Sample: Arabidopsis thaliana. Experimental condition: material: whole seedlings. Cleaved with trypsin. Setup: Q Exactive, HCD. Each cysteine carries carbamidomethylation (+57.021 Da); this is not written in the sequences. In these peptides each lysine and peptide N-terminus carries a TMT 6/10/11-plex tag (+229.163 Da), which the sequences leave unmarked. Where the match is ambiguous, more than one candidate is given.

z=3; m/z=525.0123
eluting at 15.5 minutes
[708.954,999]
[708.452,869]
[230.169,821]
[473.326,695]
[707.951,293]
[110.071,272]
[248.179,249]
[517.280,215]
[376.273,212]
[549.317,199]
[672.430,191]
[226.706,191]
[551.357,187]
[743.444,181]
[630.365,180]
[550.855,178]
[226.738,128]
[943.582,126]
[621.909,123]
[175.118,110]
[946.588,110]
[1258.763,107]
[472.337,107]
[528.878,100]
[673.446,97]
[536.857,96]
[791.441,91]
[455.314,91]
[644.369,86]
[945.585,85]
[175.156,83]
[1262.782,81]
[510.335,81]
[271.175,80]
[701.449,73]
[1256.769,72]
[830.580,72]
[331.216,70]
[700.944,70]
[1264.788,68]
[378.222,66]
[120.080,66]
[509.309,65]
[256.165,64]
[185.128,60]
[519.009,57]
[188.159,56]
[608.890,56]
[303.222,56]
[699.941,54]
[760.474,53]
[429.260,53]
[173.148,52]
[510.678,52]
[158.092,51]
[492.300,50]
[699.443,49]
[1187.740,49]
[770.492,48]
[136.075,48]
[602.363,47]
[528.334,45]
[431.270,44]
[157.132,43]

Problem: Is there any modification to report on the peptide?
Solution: No, none to report.

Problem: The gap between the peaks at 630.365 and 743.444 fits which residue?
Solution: The match is leucine or isoleucine (L/I): gap 113.079, residue mass 113.084.

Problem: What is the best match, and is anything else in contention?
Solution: TGEIIKPK
Confidence: firm, 99%

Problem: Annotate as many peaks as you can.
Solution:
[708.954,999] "?"
[708.452,869] "?"
[230.169,821] "whole tag"
[473.326,695] "y2"
[707.951,293] "?"
[110.071,272] "?"
[248.179,249] "?"
[517.280,215] "b3"
[376.273,212] "y1"
[549.317,199] "?"
[672.430,191] "?"
[226.706,191] "?"
[551.357,187] "b6^2 13C"
[743.444,181] "b5"
[630.365,180] "b4"
[550.855,178] "b6^2"
[226.738,128] "?"
[943.582,126] "?"
[621.909,123] "y7^2"
[175.118,110] "?"
[946.588,110] "?"
[1258.763,107] "?"
[472.337,107] "y4^2"
[528.878,100] "y5^2"
[673.446,97] "?"
[536.857,96] "?"
[791.441,91] "?"
[455.314,91] "y2-H2O"
[644.369,86] "?"
[945.585,85] "?"
[175.156,83] "?"
[1262.782,81] "?"
[510.335,81] "?"
[271.175,80] "?"
[701.449,73] "?"
[1256.769,72] "?"
[830.580,72] "y3"
[331.216,70] "b1"
[700.944,70] "?"
[1264.788,68] "?"
[378.222,66] "?"
[120.080,66] "?"
[509.309,65] "?"
[256.165,64] "?"
[185.128,60] "?"
[519.009,57] "precursor-H2O^3"
[188.159,56] "?"
[608.890,56] "?"
[303.222,56] "a1"
[699.941,54] "?"
[760.474,53] "?"
[429.260,53] "?"
[173.148,52] "?"
[510.678,52] "?"
[158.092,51] "?"
[492.300,50] "?"
[699.443,49] "?"
[1187.740,49] "?"
[770.492,48] "?"
[136.075,48] "?"
[602.363,47] "a4"
[528.334,45] "?"
[431.270,44] "?"
[157.132,43] "?"

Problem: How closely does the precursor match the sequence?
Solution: Referenced to the computed m/z of 525.0146, the error is -4.3 ppm.